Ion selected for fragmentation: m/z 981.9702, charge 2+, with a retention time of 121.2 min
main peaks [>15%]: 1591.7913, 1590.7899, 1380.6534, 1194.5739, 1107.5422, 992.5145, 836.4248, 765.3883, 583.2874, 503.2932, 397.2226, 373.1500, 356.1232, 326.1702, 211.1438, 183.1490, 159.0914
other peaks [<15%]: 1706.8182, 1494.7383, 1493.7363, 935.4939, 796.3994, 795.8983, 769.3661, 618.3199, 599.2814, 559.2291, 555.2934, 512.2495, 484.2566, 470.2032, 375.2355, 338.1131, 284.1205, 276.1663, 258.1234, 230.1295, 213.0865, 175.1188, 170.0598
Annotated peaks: y11 1194.57, y12 1380.65, y9 992.51, immonium W 159.09, y7 836.42, y4 503.29, y10 1107.54, int. PL-CO 183.15, y14 isotope 1591.79, int. PL 211.14, y14 1590.79, b3 373.15, int. DPL 326.17, int. PLW 397.22, b5 583.29, y6 765.39, y5 618.32, y1 175.12, y13 isotope 1494.74, y14++ isotope 796.40, b6 769.37, int. PLWSD 599.28, int. DP 213.09, y13 1493.74, int. PLWS 484.26, y14++ 795.90, y2 276.17, a2 230.13, b2 258.12, a5 555.29, y8 935.49, int. DPLW 512.25, b4 470.20, y3 375.24
Assignment: WADPLWSDGVAFDQVTR [very strong]
Modifications: none
Chemical formula: C90H127N23O27
Mass error: -0.7 ppm
Bonds covered: 15 of 16
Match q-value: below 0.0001
Source protein: Twin-arginine translocation pathway signal sequence domain protein (SPO1860, Q5LSA8)
Location: 94-110
Protein's organism: Ruegeria pomeroyi

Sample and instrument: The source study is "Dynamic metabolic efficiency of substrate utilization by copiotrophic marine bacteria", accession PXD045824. The study's record names Alteromonas macleodii and Ruegeria pomeroyi DSS-3. Experimental condition: strain: DSS-3; material: cells; medium: glucose + acetate. The protease used was trypsin. For these measurements the instrument was Orbitrap Fusion.